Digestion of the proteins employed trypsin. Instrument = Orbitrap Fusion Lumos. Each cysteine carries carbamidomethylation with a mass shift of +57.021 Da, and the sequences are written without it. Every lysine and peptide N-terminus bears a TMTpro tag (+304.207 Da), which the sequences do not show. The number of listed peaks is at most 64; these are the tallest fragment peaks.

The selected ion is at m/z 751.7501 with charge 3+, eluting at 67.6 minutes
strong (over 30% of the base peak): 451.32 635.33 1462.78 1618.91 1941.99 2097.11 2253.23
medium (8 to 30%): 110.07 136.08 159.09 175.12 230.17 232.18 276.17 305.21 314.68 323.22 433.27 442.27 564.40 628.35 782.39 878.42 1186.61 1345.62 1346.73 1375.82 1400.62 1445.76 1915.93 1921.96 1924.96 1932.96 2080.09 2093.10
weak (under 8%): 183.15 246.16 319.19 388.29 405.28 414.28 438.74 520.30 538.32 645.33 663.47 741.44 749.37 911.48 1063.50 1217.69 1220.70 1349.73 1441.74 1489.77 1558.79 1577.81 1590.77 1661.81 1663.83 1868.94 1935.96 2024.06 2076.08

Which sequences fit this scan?
QSN(deam)NEANLREEVLK [95%]

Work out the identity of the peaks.
305.21 tag ion, 405.28 a1, 433.27 b1, 451.32 y1, 520.30 b2, 564.40 y2, 635.33 b3, 663.47 y3, 749.37 b4, 878.42 b5, 1063.50 b7, 1375.82 y9, 1590.77 b11, 1618.91 y11, 2253.23 parent

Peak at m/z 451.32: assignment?
m/z 451.32 is identified as y1, representing the last residue (K), charge 1+.